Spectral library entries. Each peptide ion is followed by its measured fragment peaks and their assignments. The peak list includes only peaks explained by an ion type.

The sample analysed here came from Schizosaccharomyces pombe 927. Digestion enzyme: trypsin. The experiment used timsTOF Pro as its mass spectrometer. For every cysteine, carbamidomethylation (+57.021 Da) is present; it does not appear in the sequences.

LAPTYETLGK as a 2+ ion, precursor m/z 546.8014
317.217  8.3% [y(3)+],
418.266  26.1% [y(4)+],
454.739  58.8% [y(8)++],
495.208  5.1% [int TYET],
529.294  10.6% [y(5)-H2O+],
538.284  7.2% [precursor-NH3++],
592.262  8.3% [int PTYET],
710.372  100.0% [y(6)+],
793.402  7.5% [y(7)-H2O+],
811.418  88.1% [y(7)+],
908.477  54.7% [y(8)+],
979.518  7.5% [y(9)+]
Estimated confidence: 99%

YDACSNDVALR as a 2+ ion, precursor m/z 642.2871
279.096  21.5% [b(2)+],
458.301  40.6% [y(4)+],
467.720  17.9% [y(8)++],
573.335  18.8% [y(5)+],
633.275  49.7% [precursor-H2O++],
774.414  100.0% [y(7)+],
934.434  52.9% [y(8)+],
1005.483  64.4% [y(9)+],
1102.484  15.6% [y(10)-H2O+]
Estimated confidence: 99%

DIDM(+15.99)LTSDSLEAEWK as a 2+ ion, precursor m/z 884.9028
333.195  45.2% [y(2)+],
344.149  59.9% [b(3)+],
376.154  45.0% [int IDM(+15.99)],
462.242  23.7% [y(3)+],
477.204  14.6% [int DM(+15.99)LT],
491.182  80.5% [b(4)+],
516.246  12.3% [y(4)-NH3+],
533.273  64.1% [y(4)+],
576.267  41.4% [a(5)+],
586.256  13.2% [b(5)-H2O+],
604.257  45.7% [b(5)+],
641.312  12.0% [b(6)-CH4SO+],
662.317  33.9% [y(5)+],
687.301  28.1% [b(6)-H2O+],
704.831  18.1% [y(12)-NH3++],
705.313  15.2% [b(6)+],
713.329  21.9% [y(12)++],
770.844  32.0% [y(13)++],
852.902  34.8% [precursor-CH4SO++],
862.428  23.4% [y(7)+],
1064.490  100.0% [y(9)+],
1165.553  16.8% [y(10)+]
Estimated confidence: 99%

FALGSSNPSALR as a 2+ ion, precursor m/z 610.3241
219.110  3.9% [b(2)+],
332.193  2.2% [b(3)+],
369.213  3.6% [int PSAL],
446.272  10.1% [y(4)+],
501.268  3.4% [y(10)++],
536.794  7.2% [y(11)++],
543.324  34.6% [y(5)+],
640.344  4.5% [y(6)-NH3+],
657.365  9.4% [y(6)+],
727.375  4.9% [y(7)-NH3+],
744.402  12.6% [y(7)+],
831.433  26.2% [y(8)+],
888.453  100.0% [y(9)+],
983.527  9.2% [y(10)-H2O+],
1001.543  32.5% [y(10)+],
1072.586  2.8% [y(11)+]
Estimated confidence: 99%

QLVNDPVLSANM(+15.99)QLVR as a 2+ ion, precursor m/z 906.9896
242.148  11.2% [b(2)+],
329.146  8.3% [int VND],
341.219  21.1% [b(3)+],
438.230  9.7% [b(4)-NH3+],
455.264  9.9% [b(4)+],
515.320  38.5% [y(4)+],
552.275  29.6% [b(5)-H2O+],
553.262  54.9% [b(5)-NH3+],
570.288  62.6% [b(5)+],
622.338  15.2% [y(11)++],
622.841  17.7% [y(11)++ 13C],
749.381  17.9% [b(7)-NH3+],
766.406  11.5% [b(7)+],
777.411  14.1% [y(14)-H2O++],
847.447  8.5% [y(7)+],
870.480  23.3% [y(8)-CH4SO+],
879.499  12.8% [b(8)+],
934.476  62.2% [y(8)+],
1047.550  15.5% [y(9)+],
1146.622  13.6% [y(10)+],
1243.679  40.0% [y(11)+],
1812.963  100.0% [precursor+]
Estimated confidence: 99%